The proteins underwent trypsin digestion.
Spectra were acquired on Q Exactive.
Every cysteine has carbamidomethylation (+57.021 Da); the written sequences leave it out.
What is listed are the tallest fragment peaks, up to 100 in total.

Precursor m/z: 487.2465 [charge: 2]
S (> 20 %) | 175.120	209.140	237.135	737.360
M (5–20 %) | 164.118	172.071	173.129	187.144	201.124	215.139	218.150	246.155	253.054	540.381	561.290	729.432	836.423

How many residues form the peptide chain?
A total of 9 residues.

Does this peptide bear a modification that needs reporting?
No, none to report.

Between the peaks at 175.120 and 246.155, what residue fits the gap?
With a residue mass of 71.037, alanine (A) matches the gap of 71.035.

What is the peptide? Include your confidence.
HVGFGTEAR
Certainty: almost certain
Alternative assignments: none found

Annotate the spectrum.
[(175.120, "y1"), (209.140, "a2"), (237.135, "b2"), (246.155, "y2"), (737.360, "y7"), (836.423, "y8")]

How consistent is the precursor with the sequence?
That is an error of +0.7 ppm, since the calculated m/z is 487.2461.

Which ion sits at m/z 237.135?
m/z 237.135 is identified as b2, representing the first 2 residues (HV), charge 1+.

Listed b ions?
b2.